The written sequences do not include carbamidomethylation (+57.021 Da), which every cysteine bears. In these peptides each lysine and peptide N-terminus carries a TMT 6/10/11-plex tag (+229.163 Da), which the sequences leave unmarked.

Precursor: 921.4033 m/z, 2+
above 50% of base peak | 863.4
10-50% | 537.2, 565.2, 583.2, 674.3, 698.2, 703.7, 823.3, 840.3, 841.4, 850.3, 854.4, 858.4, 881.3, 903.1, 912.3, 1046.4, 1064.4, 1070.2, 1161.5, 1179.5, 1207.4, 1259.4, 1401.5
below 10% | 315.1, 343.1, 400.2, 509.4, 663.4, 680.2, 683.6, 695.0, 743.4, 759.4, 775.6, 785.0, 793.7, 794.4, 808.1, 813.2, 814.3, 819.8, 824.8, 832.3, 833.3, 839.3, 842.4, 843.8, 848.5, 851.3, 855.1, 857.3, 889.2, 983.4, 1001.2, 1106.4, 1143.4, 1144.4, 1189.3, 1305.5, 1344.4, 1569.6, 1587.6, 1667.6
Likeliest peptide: IGHHS(ph)TSDDSSAYR [95%]
Modifications: phosphorylation on S5
Formula: C70[13C]4H114N22[15N]O30P
Precursor error: -1.3 ppm
Explained intensity: 53%
From protein: 2-oxoisovalerate dehydrogenase subunit alpha, mitochondrial (BCKDHA, P12694)
Position in protein: 333-346
Matched peaks: a1 315.1; b1 343.1; b2 400.2; a3 509.4; b3 537.2; y5-18 565.2; y5 583.2; b4 674.3; y6-18 680.2; y6 698.2; b12-98^2+ 703.7; b5-98 743.4; y7 813.2; b5-18 823.3; precursor-18^2+ 912.3; y9-18 983.4; b8-98 1046.4; y10-98 1070.2; b8 1144.4; b9-98 1161.5; y11-98 1207.4; b9 1259.4; y11 1305.5; y12-98 1344.4; y13-98 1401.5; b13-98 1569.6; b13 1667.6

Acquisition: The sample under study is from Homo sapiens. Conditions of this sample: material: liver biopsy; clinical group: chronic hepatitis C virus infection; treatment: before and after direct-acting antiviral therapy mixed in TMT plex. Note that the instrument was Orbitrap Fusion. Low-resolution MS/MS; allow 0.5 m/z on fragment masses.